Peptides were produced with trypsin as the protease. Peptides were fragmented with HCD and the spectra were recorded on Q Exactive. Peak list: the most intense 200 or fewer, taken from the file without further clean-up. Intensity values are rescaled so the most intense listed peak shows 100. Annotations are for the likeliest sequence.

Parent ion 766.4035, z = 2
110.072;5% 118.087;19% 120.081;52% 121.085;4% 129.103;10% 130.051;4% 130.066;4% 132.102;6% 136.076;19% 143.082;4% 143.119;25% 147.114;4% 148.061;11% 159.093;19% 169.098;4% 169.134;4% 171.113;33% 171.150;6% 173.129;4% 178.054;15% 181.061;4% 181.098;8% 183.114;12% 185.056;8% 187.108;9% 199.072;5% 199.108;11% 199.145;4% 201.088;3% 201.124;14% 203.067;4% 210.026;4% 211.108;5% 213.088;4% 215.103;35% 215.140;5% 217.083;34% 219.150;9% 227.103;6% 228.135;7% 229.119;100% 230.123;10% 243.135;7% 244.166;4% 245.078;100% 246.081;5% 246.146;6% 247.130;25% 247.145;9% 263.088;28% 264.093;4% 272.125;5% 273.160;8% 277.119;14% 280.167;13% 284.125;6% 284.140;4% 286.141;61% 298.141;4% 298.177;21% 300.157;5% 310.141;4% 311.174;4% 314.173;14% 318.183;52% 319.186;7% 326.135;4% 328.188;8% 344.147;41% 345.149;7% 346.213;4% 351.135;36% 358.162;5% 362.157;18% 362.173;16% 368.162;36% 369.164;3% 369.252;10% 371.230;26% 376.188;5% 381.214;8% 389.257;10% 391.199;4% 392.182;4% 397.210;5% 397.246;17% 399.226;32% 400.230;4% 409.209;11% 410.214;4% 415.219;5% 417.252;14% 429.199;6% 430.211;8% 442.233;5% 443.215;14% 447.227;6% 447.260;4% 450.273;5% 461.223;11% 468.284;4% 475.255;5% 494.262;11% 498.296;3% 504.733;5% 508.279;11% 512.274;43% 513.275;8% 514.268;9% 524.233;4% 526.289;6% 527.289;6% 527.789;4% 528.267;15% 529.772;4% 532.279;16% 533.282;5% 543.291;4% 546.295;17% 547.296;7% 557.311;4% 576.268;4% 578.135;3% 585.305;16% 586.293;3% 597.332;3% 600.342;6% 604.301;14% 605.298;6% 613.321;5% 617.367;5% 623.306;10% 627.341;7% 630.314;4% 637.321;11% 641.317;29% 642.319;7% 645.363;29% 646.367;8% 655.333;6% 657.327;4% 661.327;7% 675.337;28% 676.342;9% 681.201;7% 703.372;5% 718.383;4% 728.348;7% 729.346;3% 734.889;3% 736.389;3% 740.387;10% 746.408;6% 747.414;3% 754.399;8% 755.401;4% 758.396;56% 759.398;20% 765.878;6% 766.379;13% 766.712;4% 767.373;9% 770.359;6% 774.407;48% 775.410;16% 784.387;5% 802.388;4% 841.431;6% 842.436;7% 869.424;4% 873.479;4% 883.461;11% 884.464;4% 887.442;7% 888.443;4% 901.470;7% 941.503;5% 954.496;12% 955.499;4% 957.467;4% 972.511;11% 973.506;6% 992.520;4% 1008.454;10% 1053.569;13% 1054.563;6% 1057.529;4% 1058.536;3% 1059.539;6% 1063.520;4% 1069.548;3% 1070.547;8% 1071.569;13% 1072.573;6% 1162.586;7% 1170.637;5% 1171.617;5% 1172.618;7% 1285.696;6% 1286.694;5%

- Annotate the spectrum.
  118.087  y1 +V
247.130  y2 +E
362.157  y3 +D
461.223  y4 +V
758.396  y7 +PTV
887.442  y8 +E
171.113  b2 +AV
318.183  b3 +F
417.252  b4 +V
532.279  b5 +D
645.363  b6 +L
774.407  b7 +E
972.511  b9 +PT
1071.569  b10 +V
1170.637  b11 +V
229.119  y2-H2O
344.147  y3-H2O
443.215  y4-H2O
740.387  y7-H2O
869.424  y8-H2O
514.268  b5-H2O
954.496  b9-H2O
1053.569  b10-H2O
143.119  a2
389.257  a4
617.367  a6
746.408  a7
280.167  PTV-H2O internal
298.177  PTV internal
314.173  VVD internal
328.188  VDL internal
346.213  VFV internal
358.162  DLE internal
362.173  FVD internal
397.246  PTVV internal
415.219  TVVD internal
475.255  FVDL internal
512.274  PTVVD internal
641.317  PTVVDE internal
120.081  Imm-F
121.085  Imm-F iso1
230.123  y2-H2O iso1
319.186  b3 iso1
345.149  y3-H2O iso1
513.275  PTVVD internal iso1
533.282  b5 iso1
642.319  PTVVDE internal iso1
646.367  b6 iso1
747.414  a7 iso1
759.398  y7 iso1
775.410  b7 iso1
888.443  y8 iso1
955.499  b9-H2O iso1
1054.563  b10-H2O iso1
1072.573  b10 iso1

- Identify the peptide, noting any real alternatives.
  {"AVFVDLEPTVVDEV": 0.99}

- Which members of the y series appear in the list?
  y1, y2, y3, y4, y7 and y8.

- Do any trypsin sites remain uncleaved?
  None present.